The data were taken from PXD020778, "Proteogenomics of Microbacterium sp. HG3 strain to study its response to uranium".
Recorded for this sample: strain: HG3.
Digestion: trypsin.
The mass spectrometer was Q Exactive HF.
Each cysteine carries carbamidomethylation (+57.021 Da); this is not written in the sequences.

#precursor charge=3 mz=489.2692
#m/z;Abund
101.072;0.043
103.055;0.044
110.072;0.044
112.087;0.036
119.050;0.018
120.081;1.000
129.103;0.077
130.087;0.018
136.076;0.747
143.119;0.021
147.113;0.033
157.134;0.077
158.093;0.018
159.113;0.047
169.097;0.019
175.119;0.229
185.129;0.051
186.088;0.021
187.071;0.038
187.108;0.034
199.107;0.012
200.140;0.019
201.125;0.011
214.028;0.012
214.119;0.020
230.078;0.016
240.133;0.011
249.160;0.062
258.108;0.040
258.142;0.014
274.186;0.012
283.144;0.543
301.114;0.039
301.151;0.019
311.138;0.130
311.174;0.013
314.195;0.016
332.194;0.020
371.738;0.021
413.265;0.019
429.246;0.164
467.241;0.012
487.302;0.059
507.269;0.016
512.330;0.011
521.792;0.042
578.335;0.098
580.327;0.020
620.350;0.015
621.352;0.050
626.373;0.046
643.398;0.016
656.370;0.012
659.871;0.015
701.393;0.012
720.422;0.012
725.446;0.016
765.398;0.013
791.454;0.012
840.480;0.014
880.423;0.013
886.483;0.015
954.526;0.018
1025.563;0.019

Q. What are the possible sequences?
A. {"FYLANDVNVVRR": "99%"}

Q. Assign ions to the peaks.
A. 112.087: Imm-R-NH3 | 120.081: Imm-F | 136.076: Imm-Y | 157.134: int LA-CO | 158.093: y1-NH3 | 175.119: y1 | 185.129: int LA | 186.088: int AN | 214.119: int VN | 230.078: int ND | 283.144: a2 | 301.114: int AND | 311.138: b2 | 314.195: y2-NH3 | 371.738: y6(2+) | 413.265: y3-NH3 | 429.246: y7(2+) | 512.330: y4-NH3 | 521.792: y9(2+) | 578.335: y10(2+) | 626.373: y5-NH3 | 643.398: y5 | 659.871: y11(2+) | 725.446: y6-NH3 | 840.480: y7-NH3 | 954.526: y8-NH3 | 1025.563: y9-NH3

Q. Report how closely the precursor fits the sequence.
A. m/z (calc) = 489.2685; error = +1.4 ppm.

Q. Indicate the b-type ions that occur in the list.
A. b2.

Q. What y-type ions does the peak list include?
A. y1, y5, y6, y7, y9, y10 and y11.

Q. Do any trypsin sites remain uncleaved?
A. Total missed: 1 (after R11).